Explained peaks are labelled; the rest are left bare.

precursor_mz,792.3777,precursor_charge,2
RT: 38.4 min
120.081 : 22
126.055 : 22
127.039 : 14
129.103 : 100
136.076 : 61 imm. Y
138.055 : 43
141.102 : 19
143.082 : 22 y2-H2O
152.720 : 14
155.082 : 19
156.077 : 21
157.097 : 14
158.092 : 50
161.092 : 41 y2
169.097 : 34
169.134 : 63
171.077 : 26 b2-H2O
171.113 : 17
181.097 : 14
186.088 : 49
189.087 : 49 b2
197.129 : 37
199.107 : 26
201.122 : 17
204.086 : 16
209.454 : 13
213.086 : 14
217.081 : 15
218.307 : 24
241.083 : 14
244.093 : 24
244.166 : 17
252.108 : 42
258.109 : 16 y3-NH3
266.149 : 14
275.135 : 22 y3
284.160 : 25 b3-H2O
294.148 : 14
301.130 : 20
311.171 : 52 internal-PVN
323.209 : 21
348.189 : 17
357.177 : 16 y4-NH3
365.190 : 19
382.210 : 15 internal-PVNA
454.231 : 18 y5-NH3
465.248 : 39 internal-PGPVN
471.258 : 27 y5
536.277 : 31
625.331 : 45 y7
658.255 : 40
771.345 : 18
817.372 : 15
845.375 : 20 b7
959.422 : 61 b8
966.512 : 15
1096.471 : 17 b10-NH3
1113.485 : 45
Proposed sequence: STLDQYHNPGPVNAA, 90%
Calculated mass: 1582.7376 Da
Precursor mass error: +2.1 ppm
Matched intensity: 36%
Backbone bonds with an ion: 6 of 14
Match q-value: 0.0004
Neutral mass: 1582.741 Da
Order taken from the database: S1-T2, L3-H7, P9-G10, P11-V12

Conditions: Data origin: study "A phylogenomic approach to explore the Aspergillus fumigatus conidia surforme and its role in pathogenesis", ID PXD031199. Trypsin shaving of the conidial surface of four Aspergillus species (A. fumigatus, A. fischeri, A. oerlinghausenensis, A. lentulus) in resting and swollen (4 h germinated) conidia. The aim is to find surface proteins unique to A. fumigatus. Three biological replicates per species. Conditions of this sample: material: conidial surface peptides (trypsin shaving); medium: potato dextrose agar. The enzyme used for digestion was trypsin. Instrument = Q Exactive HF.